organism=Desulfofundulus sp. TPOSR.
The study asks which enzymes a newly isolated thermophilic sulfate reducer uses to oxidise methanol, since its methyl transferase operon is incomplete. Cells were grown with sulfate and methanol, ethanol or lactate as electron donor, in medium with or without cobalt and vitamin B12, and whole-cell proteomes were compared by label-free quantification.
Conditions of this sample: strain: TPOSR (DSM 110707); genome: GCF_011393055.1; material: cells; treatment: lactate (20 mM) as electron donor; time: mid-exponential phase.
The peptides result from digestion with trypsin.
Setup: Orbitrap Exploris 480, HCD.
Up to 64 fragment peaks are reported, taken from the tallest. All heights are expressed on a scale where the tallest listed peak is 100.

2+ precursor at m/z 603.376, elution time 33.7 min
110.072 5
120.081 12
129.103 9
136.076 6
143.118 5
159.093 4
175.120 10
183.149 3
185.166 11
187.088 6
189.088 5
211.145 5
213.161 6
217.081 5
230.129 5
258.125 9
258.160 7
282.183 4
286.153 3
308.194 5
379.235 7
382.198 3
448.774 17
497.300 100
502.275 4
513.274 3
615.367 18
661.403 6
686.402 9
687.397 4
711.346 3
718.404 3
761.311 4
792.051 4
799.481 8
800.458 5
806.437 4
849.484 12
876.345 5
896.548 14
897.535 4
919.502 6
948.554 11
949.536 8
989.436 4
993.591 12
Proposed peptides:
  IVPPLAPVPFR [99%]
Chemical formula: C60H96N14O12
Theoretical neutral mass: 1204.7332 Da
Share of listed intensity explained: 58%
Bonds covered: 6 of 10
Observed mass: 1204.737 Da
Assignments:
- 120.081: immonium F
- 175.120: y1+
- 183.149: int PL-CO
- 185.166: a2+
- 211.145: int PL
- 213.161: b2+
- 282.183: int PLA
- 379.235: int PPLA
- 448.774: y8++
- 497.300: y9++
- 615.367: y5+
- 686.402: y6+
- 799.481: y7+
- 896.548: y8+
- 993.591: y9+